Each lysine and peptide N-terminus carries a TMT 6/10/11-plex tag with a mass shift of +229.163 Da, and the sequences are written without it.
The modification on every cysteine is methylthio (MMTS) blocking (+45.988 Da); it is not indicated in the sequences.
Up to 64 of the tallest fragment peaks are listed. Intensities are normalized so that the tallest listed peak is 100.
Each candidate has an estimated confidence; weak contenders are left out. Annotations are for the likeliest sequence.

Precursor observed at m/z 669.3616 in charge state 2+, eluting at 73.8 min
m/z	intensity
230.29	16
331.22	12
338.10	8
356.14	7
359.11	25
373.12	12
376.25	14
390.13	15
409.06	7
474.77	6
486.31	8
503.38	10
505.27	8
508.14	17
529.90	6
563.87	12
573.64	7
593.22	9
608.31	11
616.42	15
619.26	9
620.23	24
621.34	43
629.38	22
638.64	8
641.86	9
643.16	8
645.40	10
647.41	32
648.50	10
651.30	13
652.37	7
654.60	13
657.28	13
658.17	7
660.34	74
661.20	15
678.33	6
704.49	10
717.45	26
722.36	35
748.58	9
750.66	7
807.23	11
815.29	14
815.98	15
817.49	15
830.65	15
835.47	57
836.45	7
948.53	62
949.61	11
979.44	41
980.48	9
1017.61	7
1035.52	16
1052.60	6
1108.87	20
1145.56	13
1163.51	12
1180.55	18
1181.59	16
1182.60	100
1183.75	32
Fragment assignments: a1 331.22, b1 or y6^2 359.11, y3-NH3 373.12, y3 390.13, y4-NH3 486.31, y4 503.38, b2 508.14, a3 593.22, y5 616.42, b3 621.34, prec-H2O^2 660.34, y6 717.45, b4 722.36, b5-H2O 817.49, y7 830.65, b5 835.47, b5 isotope 836.45, b6 948.53, b6 isotope 949.61, y8 979.44, y8 isotope 980.48, b7-H2O 1017.61, b7 1035.52, b8-H2O 1145.56, b8 1163.51
First choice: ECLTLLSQR (confidence 99%)
Chemical formula: C53[13C]4H101N14[15N]O17S2; Calculated mass: 1336.7046 Da; Mass error: +3.0 ppm; Matched intensity: 50%; Bonds covered: 8 of 8; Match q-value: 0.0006; Observed mass: 1336.709 Da; Residues whose order the peaks leave open: none

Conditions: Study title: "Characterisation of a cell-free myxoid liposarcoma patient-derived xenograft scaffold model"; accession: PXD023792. Material from Homo sapiens was analysed. The study builds a cell-free 3D model of myxoid liposarcoma by decellularising patient-derived xenograft tumours grown in nude mice. Mass spectrometry characterised the protein composition of the scaffolds (four replicates), which were then repopulated with sarcoma cells with or without FUS::DDIT3 expression and studied by RNA sequencing. Decellularised scaffolds were homogenised, lysed in SDS/TEAB, reduced, alkylated (MMTS) and trypsin-digested by FASP, then TMT-labelled and analysed by LC-MS/MS on an Orbitrap Fusion. Sample details: material: decellularised tumour scaffold; clinical group: myxoid liposarcoma. The digesting enzyme was trypsin. Instrument used: Orbitrap Fusion. Fragmentation used: CID. Fragment tolerance: 0.5 m/z.